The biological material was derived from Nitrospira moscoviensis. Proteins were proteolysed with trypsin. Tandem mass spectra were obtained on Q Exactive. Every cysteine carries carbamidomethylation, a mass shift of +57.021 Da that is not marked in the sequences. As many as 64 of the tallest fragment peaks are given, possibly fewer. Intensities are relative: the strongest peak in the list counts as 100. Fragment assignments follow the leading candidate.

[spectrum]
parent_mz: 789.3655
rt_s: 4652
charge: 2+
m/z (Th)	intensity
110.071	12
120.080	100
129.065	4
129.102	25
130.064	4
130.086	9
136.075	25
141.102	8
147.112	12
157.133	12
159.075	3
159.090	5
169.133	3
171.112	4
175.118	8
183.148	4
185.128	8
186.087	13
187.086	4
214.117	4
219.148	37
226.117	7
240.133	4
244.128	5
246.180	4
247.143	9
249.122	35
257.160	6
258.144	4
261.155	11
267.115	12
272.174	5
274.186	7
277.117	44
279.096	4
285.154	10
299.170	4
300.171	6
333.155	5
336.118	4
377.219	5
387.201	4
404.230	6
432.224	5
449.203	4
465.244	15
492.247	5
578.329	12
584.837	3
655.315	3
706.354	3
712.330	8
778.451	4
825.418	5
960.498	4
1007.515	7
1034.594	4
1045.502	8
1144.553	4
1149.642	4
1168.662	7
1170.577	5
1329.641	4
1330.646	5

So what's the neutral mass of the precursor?
Taking the proton mass 1.00728 off the m/z and then multiplying by 2 gives 1576.716 Da.

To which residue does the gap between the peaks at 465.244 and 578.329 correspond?
Observed difference: 113.085. Matching residue: leucine or isoleucine (L/I). Residue mass: 113.084.

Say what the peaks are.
[(147.112, "y(1)"), (261.155, "y(2)"), (465.244, "y(4)"), (578.329, "y(5)"), (778.451, "y(7)"), (1007.515, "y(9)"), (1170.577, "y(10)"), (277.117, "b(2)"), (129.102, "y(1)-H2O"), (130.086, "y(1)-NH3"), (244.128, "y(2)-NH3"), (249.122, "a(2)"), (171.112, "internal LG"), (432.224, "internal LGFN"), (120.080, "immonium F"), (136.075, "immonium Y")]

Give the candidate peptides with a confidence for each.
FEMYNDTVLGFNK
Certainty: 99%

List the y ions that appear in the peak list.
y1, y2, y4, y5, y7, y9 and y10.

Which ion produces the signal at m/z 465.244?
m/z 465.244 corresponds to y(4), i.e. the last 4 residues (GFNK), charge 1+.

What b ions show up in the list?
b2.

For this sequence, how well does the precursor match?
The calculated m/z equals 789.3689; accordingly, the error equals -4.3 ppm.